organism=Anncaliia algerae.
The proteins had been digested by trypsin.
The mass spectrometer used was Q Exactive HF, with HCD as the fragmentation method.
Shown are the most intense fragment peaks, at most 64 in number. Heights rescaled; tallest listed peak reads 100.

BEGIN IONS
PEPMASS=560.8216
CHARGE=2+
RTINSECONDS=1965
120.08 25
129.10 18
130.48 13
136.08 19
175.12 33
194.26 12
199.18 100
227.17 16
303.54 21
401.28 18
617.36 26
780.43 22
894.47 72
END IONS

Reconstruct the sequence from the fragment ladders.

Neutral precursor mass: 1119.629 Da, from m/z 560.8216 at charge 2+.

y ions read from the C-terminal end; the starting point is water plus a proton (19.018):
y1 175.12: +156.10 = R
y3 401.28: +226.16 = perhaps L/I + L/I
y5 617.36: +216.08 = possibly D + T, or E + S (order not shown)
y6 780.43: +163.07 = Y
y7 894.47: +114.04 = N
From the end of the y ladder to the whole peptide (MH+): 226.17 = perhaps L/I + L/I

What the steps support is [gap 226.17]NY[gap 216.08][gap 226.16]R; they leave the rest open.

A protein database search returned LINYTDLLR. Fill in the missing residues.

LI weighs 226.168, for the gap of 226.17.
TD weighs 216.075, for the gap of 216.08.
LL weighs 226.168, for the gap of 226.16.
The whole peptide comes to 1119.629 Da, against 1119.629 measured.

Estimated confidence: high, 99%
Explained peaks: 199.18 [a2]; 894.47 [y7]; 175.12 [y1]; 617.36 [y5]; 780.43 [y6]; 136.08 [Y immonium]; 401.28 [y3]; 227.17 [b2]